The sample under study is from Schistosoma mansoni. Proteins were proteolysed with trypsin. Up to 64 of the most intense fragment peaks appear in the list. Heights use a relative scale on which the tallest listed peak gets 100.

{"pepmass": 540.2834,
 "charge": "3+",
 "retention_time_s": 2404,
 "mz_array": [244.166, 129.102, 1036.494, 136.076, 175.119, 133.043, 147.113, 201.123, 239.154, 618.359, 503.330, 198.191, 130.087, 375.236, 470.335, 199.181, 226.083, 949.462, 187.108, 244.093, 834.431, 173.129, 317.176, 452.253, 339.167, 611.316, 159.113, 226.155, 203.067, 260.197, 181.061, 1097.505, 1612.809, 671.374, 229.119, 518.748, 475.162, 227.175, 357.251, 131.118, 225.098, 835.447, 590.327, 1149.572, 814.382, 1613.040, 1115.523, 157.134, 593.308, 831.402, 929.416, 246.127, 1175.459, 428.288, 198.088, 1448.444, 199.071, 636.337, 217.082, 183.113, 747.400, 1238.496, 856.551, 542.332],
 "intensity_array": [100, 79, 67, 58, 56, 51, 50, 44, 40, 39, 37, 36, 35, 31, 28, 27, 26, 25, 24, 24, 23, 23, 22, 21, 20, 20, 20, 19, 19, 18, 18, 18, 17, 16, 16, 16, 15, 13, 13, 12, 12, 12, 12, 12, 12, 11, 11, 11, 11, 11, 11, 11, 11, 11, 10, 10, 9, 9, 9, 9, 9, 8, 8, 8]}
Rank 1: QDLLLSDSEDKSIR
Conf.: firm, 99%
PTMs: none
Chemical formula: C67H115N19O27
Bond coverage: 10 of 13
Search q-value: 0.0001
Residues the ladder does not order: Q1-D2, S12-I13
Assignments: y1 175.119; b2-H2O 226.083; b2 244.093; b3-H2O 339.167; y3 375.236; b4-H2O 452.253; y4 503.330; y9++ 518.748; y5 618.359; y6 747.400; y7 834.431; y8 949.462; y9 1036.494; y10 1149.572